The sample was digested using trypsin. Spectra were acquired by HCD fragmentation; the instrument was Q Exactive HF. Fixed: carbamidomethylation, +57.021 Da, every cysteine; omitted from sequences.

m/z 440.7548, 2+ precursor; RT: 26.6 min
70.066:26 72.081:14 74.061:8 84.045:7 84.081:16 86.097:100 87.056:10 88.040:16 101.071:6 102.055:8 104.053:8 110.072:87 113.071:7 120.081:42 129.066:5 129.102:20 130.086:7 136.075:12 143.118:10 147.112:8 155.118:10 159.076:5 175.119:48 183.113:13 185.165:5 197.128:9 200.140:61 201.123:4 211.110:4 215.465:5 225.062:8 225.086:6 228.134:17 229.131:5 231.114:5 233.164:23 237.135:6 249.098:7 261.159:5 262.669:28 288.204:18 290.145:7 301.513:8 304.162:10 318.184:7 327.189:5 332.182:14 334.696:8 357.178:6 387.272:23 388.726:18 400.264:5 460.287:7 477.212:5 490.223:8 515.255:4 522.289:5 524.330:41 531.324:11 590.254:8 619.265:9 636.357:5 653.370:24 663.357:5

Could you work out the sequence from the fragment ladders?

The precursor's neutral mass is 879.495 Da, given m/z 440.7548 and charge 2+.

y-ion ladder, read starting at the C-terminus, from H2O plus a proton (19.018):
y1 175.119: +156.101 = R
y2 288.204: +113.085 = L/I
y3 387.272: +99.068 = V
y4 524.330: +137.058 = H
y5 653.370: +129.040 = E
Delta (MH+ - last y): 227.13 = a gap (could be A + R, or L/I + N, or Q + V, in either order)

In the b series, reading runs from the N-terminus and begins at a proton (1.007):
b2 228.134: +227.127 = a gap (could be A + R, or L/I + N, or Q + V, in either order)
b3 357.178: +129.044 = E

These steps get as far as [227.127 Da]EHVLR, leaving the gaps open. Leu and Ile weigh the same, so both are written L.

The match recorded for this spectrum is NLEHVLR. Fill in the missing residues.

- NL: calculated 227.127, observed 227.127
The peptide's calculated mass is 879.493 Da.

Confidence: 0.99
Fragment matches: 86.097 Imm-L/I; 110.072 Imm-H; 200.140 a2; 175.119 y1; 524.330 y4; 262.669 y4++; 653.370 y5; 387.272 y3; 288.204 y2; 228.134 b2; 72.081 Imm-V; 87.056 a1; 102.055 Imm-E; 84.045 Imm-E-H2O; 318.184 y5-H2O++; 357.178 b3; 237.135 internal-HV; 327.189 y5++; 636.357 y5-NH3; 477.212 b4-NH3; 211.110 b2-NH3